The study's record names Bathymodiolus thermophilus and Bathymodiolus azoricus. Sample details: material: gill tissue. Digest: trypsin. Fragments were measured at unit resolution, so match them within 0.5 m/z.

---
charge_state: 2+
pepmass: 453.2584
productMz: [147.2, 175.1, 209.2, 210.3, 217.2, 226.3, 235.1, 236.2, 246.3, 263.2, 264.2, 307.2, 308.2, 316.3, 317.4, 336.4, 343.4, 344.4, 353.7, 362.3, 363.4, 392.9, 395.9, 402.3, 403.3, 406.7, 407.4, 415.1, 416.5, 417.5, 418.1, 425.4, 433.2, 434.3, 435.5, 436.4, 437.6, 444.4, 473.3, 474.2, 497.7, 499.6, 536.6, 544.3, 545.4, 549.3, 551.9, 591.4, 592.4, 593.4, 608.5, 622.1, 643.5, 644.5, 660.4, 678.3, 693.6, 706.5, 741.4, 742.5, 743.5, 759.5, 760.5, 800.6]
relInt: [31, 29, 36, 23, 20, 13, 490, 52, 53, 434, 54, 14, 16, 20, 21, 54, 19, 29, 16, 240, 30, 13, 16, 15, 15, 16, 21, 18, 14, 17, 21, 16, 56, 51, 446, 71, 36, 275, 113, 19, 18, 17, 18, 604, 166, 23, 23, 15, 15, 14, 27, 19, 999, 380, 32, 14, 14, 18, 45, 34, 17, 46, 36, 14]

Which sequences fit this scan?
#1 DFVANIVK (prob. 0.98)

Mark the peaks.
| m/z | ion |
|---|---|
| 643.5 | y6 |
| 544.3 | y5 |
| 235.1 | a2 |
| 263.2 | b2 |
| 644.5 | y6 13C |
| 444.4 | p-H2O 2+ |
| 362.3 | b3 |
| 545.4 | y5 13C |
| 473.3 | y4 |
| 433.2 | b4 |
| 246.3 | y2 |
| 759.5 | b7 |
| 741.4 | b7-H2O |
| 660.4 | b6 |
| 147.2 | y1 |
| 363.4 | b3 13C |
| 474.2 | y4 13C |